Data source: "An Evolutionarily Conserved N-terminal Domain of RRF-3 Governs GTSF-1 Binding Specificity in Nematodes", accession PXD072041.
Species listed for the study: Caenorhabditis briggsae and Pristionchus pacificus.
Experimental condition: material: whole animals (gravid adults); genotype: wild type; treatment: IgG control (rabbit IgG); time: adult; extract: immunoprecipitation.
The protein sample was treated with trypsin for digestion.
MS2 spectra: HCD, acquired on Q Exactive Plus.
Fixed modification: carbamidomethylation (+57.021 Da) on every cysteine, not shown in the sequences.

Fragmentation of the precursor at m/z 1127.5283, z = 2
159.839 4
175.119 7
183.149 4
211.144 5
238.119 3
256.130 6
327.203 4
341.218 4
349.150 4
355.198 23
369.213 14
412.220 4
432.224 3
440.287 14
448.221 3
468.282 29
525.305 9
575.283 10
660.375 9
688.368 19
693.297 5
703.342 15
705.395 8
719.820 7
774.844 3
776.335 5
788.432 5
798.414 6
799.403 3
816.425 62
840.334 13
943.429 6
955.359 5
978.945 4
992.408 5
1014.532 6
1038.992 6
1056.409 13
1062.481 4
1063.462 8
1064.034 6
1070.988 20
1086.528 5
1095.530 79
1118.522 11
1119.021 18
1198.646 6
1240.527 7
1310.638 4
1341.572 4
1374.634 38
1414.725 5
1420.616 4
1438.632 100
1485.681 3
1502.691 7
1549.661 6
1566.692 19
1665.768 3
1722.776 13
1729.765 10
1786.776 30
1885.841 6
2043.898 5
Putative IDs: {"IPSAVGYQPTLATDM(+15.99)GGM(+15.99)QER": "very strong"}
Modified residues: oxidation on M15 and oxidation on M18 | Formula: C94H152N26O34S2 | Theoretical neutral mass: 2253.0406 Da | Matched intensity: 92% | Bonds covered: 16 of 20 | Order not fixed by the main ion series: L11-A12, G16-M18, Q19-E20
Fragment ions: y13 at 1438.632; precursor-CH4SO²⁺ at 1095.530; b8 at 816.425; y13-CH4SO at 1374.634; y16 at 1786.776; b5 at 468.282; PSAV internal at 355.198; y20²⁺ at 1070.988; y14 at 1566.692; b7 at 688.368; precursor-NH3²⁺ at 1119.021; b4 at 369.213; a5 at 440.287; y16-CH4SO at 1722.776; y7 at 840.334; y9 at 1056.409; precursor-H2O²⁺ at 1118.522; y15 at 1729.765; PSAVGY internal at 575.283; b6 at 525.305; a7 at 660.375; y11 at 1240.527; y14-CH4SO at 1502.691; y1 at 175.119; y13²⁺ at 719.820; y14-NH3 at 1549.661; y20-CH4SO²⁺ at 1038.992; b12 at 1198.646; b10 at 1014.532; PSA internal at 256.130; y17²⁺ at 943.429; b8-H2O at 798.414; y17 at 1885.841; y8 at 955.359; a8 at 788.432; y6 at 693.297; y9-CH4SO at 992.408; y19 at 2043.898; b14 at 1414.725; b2 at 211.144; y7-CH4SO at 776.335; GYQ internal at 349.150; a4 at 341.218; y12 at 1341.572; PSAVG internal at 412.220; y20-NH3²⁺ at 1062.481; a2 at 183.149; y18²⁺ at 978.945; y13-H2O at 1420.616; b8-NH3 at 799.403; PSA-H2O internal at 238.119; VGYQ internal at 448.221; y3 at 432.224; y14-H2O²⁺ at 774.844